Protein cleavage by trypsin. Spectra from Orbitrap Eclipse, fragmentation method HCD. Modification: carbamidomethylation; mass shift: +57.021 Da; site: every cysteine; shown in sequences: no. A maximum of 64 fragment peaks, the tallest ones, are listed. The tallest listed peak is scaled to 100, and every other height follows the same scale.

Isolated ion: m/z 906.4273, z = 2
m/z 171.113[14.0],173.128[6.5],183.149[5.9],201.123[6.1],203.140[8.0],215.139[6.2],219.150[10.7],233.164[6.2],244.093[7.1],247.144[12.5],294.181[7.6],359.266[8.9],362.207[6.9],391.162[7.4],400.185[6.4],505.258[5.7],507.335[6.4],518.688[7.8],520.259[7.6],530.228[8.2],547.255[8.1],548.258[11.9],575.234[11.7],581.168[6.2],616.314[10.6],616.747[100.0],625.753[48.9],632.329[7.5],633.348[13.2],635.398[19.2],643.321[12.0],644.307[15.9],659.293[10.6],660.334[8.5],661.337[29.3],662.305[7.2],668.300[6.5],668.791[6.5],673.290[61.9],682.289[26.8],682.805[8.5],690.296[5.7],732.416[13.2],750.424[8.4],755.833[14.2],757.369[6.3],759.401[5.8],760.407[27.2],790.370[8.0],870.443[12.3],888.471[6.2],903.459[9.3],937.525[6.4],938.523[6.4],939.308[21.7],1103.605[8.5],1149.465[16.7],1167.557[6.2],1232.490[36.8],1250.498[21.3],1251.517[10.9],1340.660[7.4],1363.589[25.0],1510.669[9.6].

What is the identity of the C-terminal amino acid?
Leucine or isoleucine, i.e. L/I.

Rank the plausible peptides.
SSDCMKDDPLTLFVAL
Assignment confidence: secure

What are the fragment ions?
203.140: y2+; 1103.605: y10+; 581.168: b5+; 939.308: b8+; 518.688: b9++; 1149.465: b10+; 575.234: b10++; 1250.498: b11+; 625.753: b11++; 1363.589: b12+; 682.289: b12++; 1510.669: b13+; 755.833: b13++; 1232.490: b11-H2O+; 616.747: b11-H2O++; 673.290: b12-H2O++; 171.113: internal VA; 215.139: internal LT; 219.150: internal FV-CO; 247.144: internal FV; 362.207: internal TLF

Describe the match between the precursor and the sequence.
Error in ppm: -4.5 (calculated m/z 906.4313).

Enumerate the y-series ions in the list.
y2 and y10.

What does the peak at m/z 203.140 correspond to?
Identity of m/z 203.140: y2+ - the last 2 residues (AL), charge 1+.